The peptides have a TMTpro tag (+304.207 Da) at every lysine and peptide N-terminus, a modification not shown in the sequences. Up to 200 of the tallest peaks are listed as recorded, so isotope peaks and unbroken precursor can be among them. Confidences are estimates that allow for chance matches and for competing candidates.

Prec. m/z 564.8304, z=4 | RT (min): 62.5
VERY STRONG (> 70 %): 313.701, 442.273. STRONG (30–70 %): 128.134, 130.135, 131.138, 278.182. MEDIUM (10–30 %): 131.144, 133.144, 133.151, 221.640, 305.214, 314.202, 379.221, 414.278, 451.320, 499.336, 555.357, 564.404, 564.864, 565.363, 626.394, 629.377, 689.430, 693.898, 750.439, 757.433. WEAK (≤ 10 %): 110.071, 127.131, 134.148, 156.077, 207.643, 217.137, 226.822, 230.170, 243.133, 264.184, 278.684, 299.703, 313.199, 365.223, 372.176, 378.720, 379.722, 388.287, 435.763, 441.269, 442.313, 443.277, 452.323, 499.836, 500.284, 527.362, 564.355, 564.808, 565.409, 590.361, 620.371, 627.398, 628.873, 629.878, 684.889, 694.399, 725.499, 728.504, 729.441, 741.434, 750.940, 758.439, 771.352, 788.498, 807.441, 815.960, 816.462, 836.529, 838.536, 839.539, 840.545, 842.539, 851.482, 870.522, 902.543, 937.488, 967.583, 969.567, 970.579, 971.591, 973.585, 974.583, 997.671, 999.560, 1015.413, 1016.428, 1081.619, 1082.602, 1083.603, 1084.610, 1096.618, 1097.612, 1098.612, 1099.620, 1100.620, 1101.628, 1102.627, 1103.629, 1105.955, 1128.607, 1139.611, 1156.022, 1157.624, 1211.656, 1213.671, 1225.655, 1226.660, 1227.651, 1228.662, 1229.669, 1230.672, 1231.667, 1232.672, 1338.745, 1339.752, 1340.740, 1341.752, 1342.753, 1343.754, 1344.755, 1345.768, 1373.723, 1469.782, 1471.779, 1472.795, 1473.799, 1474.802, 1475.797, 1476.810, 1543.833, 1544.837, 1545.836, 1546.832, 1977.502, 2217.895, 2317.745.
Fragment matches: y1 +K = 451.320, y2^2 +K = 442.313, y3 +N = 997.671, y3^2 = 499.336, y5^2 +EM = 629.377, y6^2 +E = 693.898, y7^2 +L = 750.439, y8^2 +M = 815.960, y9^2 +A = 851.482, b1 +H = 442.273, b1^2 = 221.640, b2 +I = 555.357, b2^2 = 278.182, b3 +A = 626.394, b3^2 = 313.701, b4 +M = 757.433, b4^2 = 379.221, b5 +L = 870.522, b5^2 = 435.763, b6 +E = 999.560, b6^2 = 500.284, b7 +E = 1128.607, y5-18^2 = 620.371, y6-18^2 = 684.889, y7-18^2 = 741.434, y8-17^2 = 807.441, a1 = 414.278, a2 = 527.362, a4 = 729.441, internal-LE = 243.133, internal-LEE = 372.176, imm(H) = 110.071, whole tag = 305.214, tag reporter = 127.131, tag reporter = 128.134, tag reporter = 130.135, tag reporter = 131.138, tag reporter = 131.144, tag reporter = 133.144, tag reporter = 133.151, tag reporter = 134.148, b2^2 isotope = 278.684, b3^2 isotope = 314.202, b4^2 isotope = 379.722, b1 isotope = 443.277, y1 isotope = 452.323, y3^2 isotope = 499.836, b3 isotope = 627.398, y5^2 isotope = 629.878, y6^2 isotope = 694.399, y7^2 isotope = 750.940, b4 isotope = 758.439, y8^2 isotope = 816.462
Call: HIAMLEEMNKK (0.99)
Mods: only the fixed ones
Molecular formula: C81[13C]21H173N19[15N]6O26S2
Calculated mass: 2255.2952 Da
Precursor mass error: -1.2 ppm
Stretches of unproven order: none

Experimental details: Proteins were digested with trypsin. Measurements were performed with Orbitrap Fusion Lumos as the instrument.